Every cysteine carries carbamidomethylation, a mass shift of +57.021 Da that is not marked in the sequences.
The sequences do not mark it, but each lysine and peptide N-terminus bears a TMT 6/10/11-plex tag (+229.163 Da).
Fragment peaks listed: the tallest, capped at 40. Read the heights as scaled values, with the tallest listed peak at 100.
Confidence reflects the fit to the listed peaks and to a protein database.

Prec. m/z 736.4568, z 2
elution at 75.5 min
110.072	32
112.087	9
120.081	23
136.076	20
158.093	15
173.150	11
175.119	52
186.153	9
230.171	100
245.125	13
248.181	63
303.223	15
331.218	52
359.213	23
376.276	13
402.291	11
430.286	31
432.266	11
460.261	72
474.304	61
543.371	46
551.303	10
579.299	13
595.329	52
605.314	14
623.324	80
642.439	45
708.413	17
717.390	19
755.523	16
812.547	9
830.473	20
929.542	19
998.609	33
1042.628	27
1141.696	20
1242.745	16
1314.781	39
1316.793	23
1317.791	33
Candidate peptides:
1. TVLVIGADVLSR (near certain, 99%)
Modifications: only the fixed ones
Formula: C63[13C]4H119N16[15N]O19
Calculated mass: 1470.8973 Da
Mass error: +1.2 ppm
Explained intensity: 52%
Protein match: Beta-ketoacyl-[acyl-carrier-protein] synthase III (fabH, Q31N84)
Residues: 138-149
Precursor neutral mass: 1470.899 Da
Interpreted peaks: y_1 (175.12) | y_4 (474.30) | y_7 (717.39) | y_8 (830.47) | y_9 (929.54) | y_10 (1042.63) | y_11 (1141.70) | b_1 (331.22) | b_2 (430.29) | b_3 (543.37) | b_4 (642.44) | b_5 (755.52) | b_6 (812.55) | b_8 (998.61) | y_1-NH3 (158.09) | y_2-NH3 (245.13) | a_1 (303.22) | a_2 (402.29) | immonium R-NH3 (112.09) | tag ion (230.17)

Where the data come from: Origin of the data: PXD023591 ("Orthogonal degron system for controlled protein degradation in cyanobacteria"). Material from Synechococcus elongatus PCC 7942 = FACHB-805 was analysed. Protein digestion was performed with trypsin.